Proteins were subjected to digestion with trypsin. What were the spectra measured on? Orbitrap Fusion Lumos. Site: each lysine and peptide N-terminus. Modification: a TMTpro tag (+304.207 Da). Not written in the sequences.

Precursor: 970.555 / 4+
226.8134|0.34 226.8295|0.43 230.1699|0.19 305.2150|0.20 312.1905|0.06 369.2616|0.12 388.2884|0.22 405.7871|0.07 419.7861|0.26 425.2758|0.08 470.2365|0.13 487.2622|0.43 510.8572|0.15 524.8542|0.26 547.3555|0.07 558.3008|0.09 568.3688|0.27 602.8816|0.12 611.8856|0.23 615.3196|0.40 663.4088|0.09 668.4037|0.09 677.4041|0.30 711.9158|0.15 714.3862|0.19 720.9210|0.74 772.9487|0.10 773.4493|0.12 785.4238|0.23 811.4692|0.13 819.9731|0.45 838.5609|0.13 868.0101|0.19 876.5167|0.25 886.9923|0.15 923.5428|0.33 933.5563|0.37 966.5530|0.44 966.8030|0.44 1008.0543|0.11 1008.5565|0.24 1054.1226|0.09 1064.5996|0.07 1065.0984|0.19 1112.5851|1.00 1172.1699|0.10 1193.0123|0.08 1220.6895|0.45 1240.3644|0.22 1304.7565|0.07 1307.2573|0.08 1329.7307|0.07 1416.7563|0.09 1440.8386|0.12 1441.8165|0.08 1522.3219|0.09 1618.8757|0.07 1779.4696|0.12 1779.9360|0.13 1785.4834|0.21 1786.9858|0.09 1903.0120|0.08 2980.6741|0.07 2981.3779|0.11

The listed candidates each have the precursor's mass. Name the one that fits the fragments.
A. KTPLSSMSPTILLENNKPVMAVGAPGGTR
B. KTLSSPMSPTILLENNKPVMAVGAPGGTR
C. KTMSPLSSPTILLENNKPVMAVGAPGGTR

A, namely KTPLSSMSPTILLENNKPVMAVGAPGGTR. Match counts for b and y ions: 22 for A, 20 for B and 19 for C.

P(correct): 99%
Peak annotations: cleaved tag = 305.2150, internal-TPL = 312.1905, b1(2+) = 369.2616, b2(2+) = 419.7861, internal-PTIL = 425.2758, y5-NH3 = 470.2365, y5 = 487.2622, b4(2+) = 524.8542, internal-NK = 547.3555, y6 = 558.3008, b5(2+) = 568.3688, b6-H2O(2+) = 602.8816, b6(2+) = 611.8856, y7 = 615.3196, b7-H2O(2+) = 668.4037, b7(2+) = 677.4041, b8-H2O(2+) = 711.9158, y8 = 714.3862, b8(2+) = 720.9210, y13(2+) = 772.9487, y13(2+) isotope = 773.4493, y9 = 785.4238, b10(2+) = 819.9731, b2 = 838.5609, b11-NH3(2+) = 868.0101, b11(2+) = 876.5167, y15(2+) = 886.9923, y17(2+) = 1008.0543, y17(2+) isotope = 1008.5565, b14(2+) = 1054.1226, y18(2+) = 1064.5996, y12 = 1112.5851, b8 = 1440.8386